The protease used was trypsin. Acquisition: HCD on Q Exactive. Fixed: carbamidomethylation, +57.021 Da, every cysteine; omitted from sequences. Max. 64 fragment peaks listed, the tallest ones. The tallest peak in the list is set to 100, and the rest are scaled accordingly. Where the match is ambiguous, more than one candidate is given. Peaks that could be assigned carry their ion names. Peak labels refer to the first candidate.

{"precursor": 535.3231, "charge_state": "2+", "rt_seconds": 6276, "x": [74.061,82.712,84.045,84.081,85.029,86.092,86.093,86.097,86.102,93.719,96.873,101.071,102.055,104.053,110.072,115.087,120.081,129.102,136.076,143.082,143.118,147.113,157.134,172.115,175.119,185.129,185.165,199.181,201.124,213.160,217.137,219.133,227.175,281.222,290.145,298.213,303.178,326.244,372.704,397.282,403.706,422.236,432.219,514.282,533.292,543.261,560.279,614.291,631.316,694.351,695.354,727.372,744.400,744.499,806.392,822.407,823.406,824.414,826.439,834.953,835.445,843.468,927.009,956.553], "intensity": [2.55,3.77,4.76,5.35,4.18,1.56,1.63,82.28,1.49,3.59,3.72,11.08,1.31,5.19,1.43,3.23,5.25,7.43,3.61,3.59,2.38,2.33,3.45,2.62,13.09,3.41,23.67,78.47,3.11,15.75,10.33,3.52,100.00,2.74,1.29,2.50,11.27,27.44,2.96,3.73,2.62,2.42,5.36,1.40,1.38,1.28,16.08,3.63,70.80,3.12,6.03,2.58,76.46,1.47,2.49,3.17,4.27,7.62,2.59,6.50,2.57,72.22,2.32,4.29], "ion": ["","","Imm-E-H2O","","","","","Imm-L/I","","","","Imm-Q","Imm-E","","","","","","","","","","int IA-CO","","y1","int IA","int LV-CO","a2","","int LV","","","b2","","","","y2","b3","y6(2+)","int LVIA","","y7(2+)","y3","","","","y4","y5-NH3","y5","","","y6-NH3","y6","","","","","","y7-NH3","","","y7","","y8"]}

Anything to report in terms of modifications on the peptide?
The answer is no.

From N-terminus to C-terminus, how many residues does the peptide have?
Peptide length = 9 residues.

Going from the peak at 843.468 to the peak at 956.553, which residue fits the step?
The residue mass of leucine or isoleucine (L/I) is 113.084, which matches the gap of 113.085.

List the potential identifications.
- LLVIAQEQR, probability 99%

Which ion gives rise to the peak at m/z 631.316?
For m/z 631.316, the assignment is y5: the last 5 residues (AQEQR), charge 1+.

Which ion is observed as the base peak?
The signal at m/z 227.175 is annotated b2: the first 2 residues (LL), charge 1+.